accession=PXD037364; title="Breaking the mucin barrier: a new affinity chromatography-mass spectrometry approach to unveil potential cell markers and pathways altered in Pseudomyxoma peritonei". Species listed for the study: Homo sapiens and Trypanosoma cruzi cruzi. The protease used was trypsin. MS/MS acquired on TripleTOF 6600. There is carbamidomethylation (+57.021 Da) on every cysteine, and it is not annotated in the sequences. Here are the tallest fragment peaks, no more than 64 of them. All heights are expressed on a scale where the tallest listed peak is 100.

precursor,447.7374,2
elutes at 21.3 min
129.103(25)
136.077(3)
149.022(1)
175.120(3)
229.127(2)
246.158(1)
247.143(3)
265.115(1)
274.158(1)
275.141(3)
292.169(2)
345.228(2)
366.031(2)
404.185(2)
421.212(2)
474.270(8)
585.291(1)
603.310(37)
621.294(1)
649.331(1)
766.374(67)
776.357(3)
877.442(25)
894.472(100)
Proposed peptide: KYEEVAR
Confidence: 0.99
Competing matches: none
Mods: none
Chemical formula: C39H63N11O13
Mass error: -0.5 ppm
Intensity explained: 79%
Observed mass: 893.460 Da
Residues the ladder does not order: none
Matched peaks: 175.120 y1, 246.158 y2, 345.228 y3, 474.270 y4, 603.310 y5, 766.374 y6, 292.169 b2, 421.212 b3, 649.331 b5, 229.127 y2-NH3, 585.291 y5-H2O, 274.158 b2-H2O, 275.141 b2-NH3, 404.185 b3-NH3, 894.472 precursor, 136.077 imm(Y)